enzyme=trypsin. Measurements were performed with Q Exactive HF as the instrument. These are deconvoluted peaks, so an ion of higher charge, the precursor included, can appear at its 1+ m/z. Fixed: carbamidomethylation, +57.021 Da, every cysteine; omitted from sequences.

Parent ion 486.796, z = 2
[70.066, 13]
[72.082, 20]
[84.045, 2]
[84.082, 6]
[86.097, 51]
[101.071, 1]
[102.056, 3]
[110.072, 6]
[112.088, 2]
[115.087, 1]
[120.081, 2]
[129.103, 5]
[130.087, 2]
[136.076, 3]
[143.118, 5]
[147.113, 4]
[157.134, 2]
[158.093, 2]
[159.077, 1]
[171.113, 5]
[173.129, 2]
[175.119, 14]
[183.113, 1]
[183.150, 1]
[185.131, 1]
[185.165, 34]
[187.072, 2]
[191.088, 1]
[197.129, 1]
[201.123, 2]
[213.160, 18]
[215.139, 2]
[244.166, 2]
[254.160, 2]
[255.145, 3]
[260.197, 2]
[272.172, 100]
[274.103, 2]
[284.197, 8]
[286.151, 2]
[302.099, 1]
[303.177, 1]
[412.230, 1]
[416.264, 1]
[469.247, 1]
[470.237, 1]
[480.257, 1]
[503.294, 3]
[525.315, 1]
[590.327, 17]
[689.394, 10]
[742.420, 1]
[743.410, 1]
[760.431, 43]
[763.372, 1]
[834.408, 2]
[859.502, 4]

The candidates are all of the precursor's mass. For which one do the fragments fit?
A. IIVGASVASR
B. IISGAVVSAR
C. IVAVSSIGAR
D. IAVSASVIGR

C - IVAVSSIGAR.

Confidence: almost certain
Fragment assignments:
imm V 72.082
imm L/I 86.097
imm R-NH3 112.088
internal VA-CO 143.118
y1-NH3 158.093
internal VA 171.113
internal SI-CO 173.129
y1 175.119
internal SI-H2O 183.113
a2 185.165
internal SI 201.123
b2 213.160
b3 284.197
y3-NH3 286.151
y3 303.177
y4 416.264
y5 503.294
y6 590.327
y7 689.394
y8-H2O 742.420
y8-NH3 743.410
y8 760.431
y9 859.502